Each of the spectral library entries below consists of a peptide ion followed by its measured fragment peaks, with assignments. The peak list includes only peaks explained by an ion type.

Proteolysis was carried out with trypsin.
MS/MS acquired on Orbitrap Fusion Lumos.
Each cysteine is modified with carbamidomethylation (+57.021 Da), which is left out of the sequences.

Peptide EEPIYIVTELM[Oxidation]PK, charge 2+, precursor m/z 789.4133
[
- 136.076 79.3% imm Y
- 147.113 35.4% y1
- 226.155 19.3% y2-H2O
- 231.098 47.3% a2
- 241.082 24.5% b2-H2O
- 244.166 72.8% y2
- 259.093 67.1% b2
- 326.172 38.3% int. TEL-H2O
- 327.204 21.6% y3-CH4SO
- 338.136 40.0% b3-H2O
- 344.182 18.4% int. TEL
- 356.146 21.9% b3
- 374.209 98.6% int. PIY
- 391.203 36.2% y3
- 451.220 44.7% b4-H2O
- 469.230 14.8% b4
- 487.292 22.6% int. PIYI
- 504.284 28.5% y4
- 614.288 18.9% b5-H2O
- 632.288 16.9% b5
- 633.329 26.6% y5
- 670.380 39.2% y6-CH4SO
- 734.379 68.4% y6
- 769.448 52.2% y7-CH4SO
- 833.446 90.9% y7
- 882.534 54.8% y8-CH4SO
- 946.532 71.6% y8
- 1045.594 70.7% y9-CH4SO
- 1109.596 100.0% y9
- 1319.734 16.9% y11
]
ID confidence: 0.99

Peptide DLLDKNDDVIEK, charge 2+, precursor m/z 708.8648
[
- 129.102 94.5% y1-H2O
- 130.086 35.4% y1-NH3
- 147.113 59.6% y1
- 185.165 14.6% int. VI-CO
- 201.124 100.0% a2
- 213.160 7.9% int. VI
- 215.140 8.9% int. IE-CO
- 229.119 69.1% b2
- 243.135 8.7% int. IE
- 244.130 14.6% int. DK
- 258.146 57.4% y2-H2O
- 276.157 43.9% y2
- 342.206 13.8% b3
- 345.105 7.2% int. NDD
- 389.241 21.4% y3
- 444.175 15.5% int. NDDV
- 457.232 9.4% b4
- 473.203 9.5% int. DKND
- 480.756 14.5% y8 2+
- 488.310 17.6% y4
- 538.271 14.5% y9 2+
- 594.813 25.7% y10 2+
- 603.342 11.8% y5
- 651.353 9.5% y11 2+
- 699.371 10.7% b6
- 700.355 6.7% prec-NH3 2+
- 718.365 12.1% y6
- 797.379 6.6% b7-NH3
- 814.397 16.7% b7
- 832.410 50.1% y7
- 929.430 42.2% b8
- 960.516 27.2% y8
- 1011.474 7.0% b9-NH3
- 1028.499 26.4% b9
- 1057.522 12.5% y9-H2O
- 1075.529 86.3% y9
- 1141.579 6.5% b10
- 1188.622 23.6% y10
]
ID confidence: 0.99

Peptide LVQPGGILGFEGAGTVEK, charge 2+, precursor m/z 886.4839
[
- 147.113 8.7% y1
- 155.081 5.4% int. PG
- 185.165 48.4% a2
- 200.139 4.8% int. VQ-CO
- 212.103 23.8% int. PGG
- 213.160 29.8% b2
- 226.119 2.4% int. QP
- 228.134 12.5% int. VQ
- 258.145 10.2% y2-H2O
- 276.156 10.3% y2
- 283.142 2.2% int. QPG
- 323.209 3.2% b3-H2O
- 325.187 31.0% int. VQP
- 341.219 16.4% b3
- 375.224 7.3% y3
- 382.208 2.3% int. VQPG
- 410.277 10.2% a4
- 438.271 15.1% b4
- 467.297 3.0% a5
- 476.271 6.3% y4
- 495.293 4.6% b5
- 533.293 17.5% y5
- 604.331 7.6% y6
- 643.343 3.9% y7-H2O
- 661.351 35.5% y7
- 716.377 16.9% y15 2+
- 771.401 36.9% y16-H2O 2+
- 772.384 7.7% y8-H2O
- 790.393 21.0% y8
- 937.461 18.9% y9
- 976.473 7.8% y10-H2O
- 994.483 77.7% y10
- 1089.556 5.5% y11-H2O
- 1107.566 60.3% y11
- 1220.648 6.5% y12
- 1277.669 11.4% y13
- 1316.674 2.9% y14-H2O
- 1334.690 19.2% y14
- 1413.731 12.7% y15-H2O
- 1431.744 100.0% y15
- 1542.778 5.4% y16-NH3
]
ID confidence: 0.99